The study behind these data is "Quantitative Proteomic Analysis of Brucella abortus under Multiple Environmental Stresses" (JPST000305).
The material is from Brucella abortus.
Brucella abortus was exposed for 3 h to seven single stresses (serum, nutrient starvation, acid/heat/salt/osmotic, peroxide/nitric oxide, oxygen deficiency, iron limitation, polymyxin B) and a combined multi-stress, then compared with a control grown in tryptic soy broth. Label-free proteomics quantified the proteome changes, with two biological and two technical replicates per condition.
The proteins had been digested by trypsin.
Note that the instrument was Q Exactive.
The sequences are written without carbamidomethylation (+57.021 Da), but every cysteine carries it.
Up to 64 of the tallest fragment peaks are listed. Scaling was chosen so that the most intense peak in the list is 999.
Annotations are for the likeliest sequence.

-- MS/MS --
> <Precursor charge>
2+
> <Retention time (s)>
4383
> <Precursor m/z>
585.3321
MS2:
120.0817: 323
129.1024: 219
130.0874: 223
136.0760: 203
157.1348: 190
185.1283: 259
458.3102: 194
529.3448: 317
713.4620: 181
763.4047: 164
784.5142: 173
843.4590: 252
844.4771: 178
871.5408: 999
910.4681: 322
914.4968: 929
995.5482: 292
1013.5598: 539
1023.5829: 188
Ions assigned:
843.4590 y7
914.4968 y8 +A
1013.5598 y9 +V
763.4047 b8
910.4681 b9 +F
130.0874 y1-NH3
995.5482 y9-H2O
129.1024 a2
157.1348 int. AL-CO
185.1283 int. AL
120.0817 imm F
Peptide: GVVAALTEFLK and a sodium ion in place of a proton (+21.982 Da), position not fixed by the fragments
Posterior probability: 90%
Taxon: Brucella abortus; Observed mass: 1168.650 Da